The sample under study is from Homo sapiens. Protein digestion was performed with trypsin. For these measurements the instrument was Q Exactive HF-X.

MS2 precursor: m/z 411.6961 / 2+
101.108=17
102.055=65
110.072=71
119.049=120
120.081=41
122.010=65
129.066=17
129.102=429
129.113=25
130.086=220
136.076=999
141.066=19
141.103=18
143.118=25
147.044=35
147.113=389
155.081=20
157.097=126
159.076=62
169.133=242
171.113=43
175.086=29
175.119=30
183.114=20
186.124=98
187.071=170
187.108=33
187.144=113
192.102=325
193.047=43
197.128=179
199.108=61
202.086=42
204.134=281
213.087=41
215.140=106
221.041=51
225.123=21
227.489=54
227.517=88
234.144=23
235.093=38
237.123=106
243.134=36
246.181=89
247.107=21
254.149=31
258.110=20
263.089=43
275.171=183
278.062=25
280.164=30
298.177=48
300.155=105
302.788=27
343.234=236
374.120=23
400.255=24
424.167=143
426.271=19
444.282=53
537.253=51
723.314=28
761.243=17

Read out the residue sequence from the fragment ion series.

Precursor (2+) at m/z 411.6961: neutral mass 821.378 Da.

Beginning at water plus a proton (19.018), read the y ions from the C-terminus:
y1 147.113: +128.095 = K
y2 204.134: +57.021 = G
y3 275.171: +71.037 = A
y4 424.167: +148.996 = C(+45.99)
y5 537.253: +113.086 = L/I
y 723.314: +186.061 = a mass that would fit W, or A + D, or E + G
Mass difference, last y ion to MH+: 99.07 = V

The steps fix V[186.061]LC(mmts)AGK, where a mass stands for residues that they leave open. Each L may be isoleucine.

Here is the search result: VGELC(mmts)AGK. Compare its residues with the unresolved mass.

GE weighs 186.064, for the gap of 186.061.
The whole peptide comes to 821.378 Da, against 821.378 measured.

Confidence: 0.99
Identified fragments:
| m/z | ion |
|---|---|
| 147.113 | y1 |
| 204.134 | y2 |
| 275.171 | y3 |
| 424.167 | y4 |
| 537.253 | y5 |
| 723.314 | y7 |
| 157.097 | b2 |
| 130.086 | y1-NH3 |
| 186.124 | y2-H2O |
| 187.108 | y2-NH3 |
| 129.102 | a2 |
| 278.062 | int(C(mmts)AG) |
| 300.155 | int(GEL) |
| 101.108 | immonium K |
| 102.055 | immonium E |